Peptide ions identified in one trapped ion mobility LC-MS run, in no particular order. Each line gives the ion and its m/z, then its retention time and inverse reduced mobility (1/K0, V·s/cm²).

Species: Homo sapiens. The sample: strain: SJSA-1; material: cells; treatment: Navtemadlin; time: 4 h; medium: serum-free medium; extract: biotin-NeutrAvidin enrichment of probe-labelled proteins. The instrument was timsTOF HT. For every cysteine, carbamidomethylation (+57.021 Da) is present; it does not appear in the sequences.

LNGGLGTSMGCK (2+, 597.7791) RT 6.9 min; 1/K0 = 0.939
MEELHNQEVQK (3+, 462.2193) RT 4.1 min; 1/K0 = 0.857
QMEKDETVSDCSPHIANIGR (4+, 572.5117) RT 7.9 min; 1/K0 = 0.950
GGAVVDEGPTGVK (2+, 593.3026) RT 5.7 min; 1/K0 = 0.926
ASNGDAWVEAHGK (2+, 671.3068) RT 5.0 min; 1/K0 = 1.027
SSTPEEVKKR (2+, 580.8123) RT 1.9 min; 1/K0 = 0.893
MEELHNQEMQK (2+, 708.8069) RT 4.4 min; 1/K0 = 0.991
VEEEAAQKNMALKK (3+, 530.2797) RT 4.1 min; 1/K0 = 0.856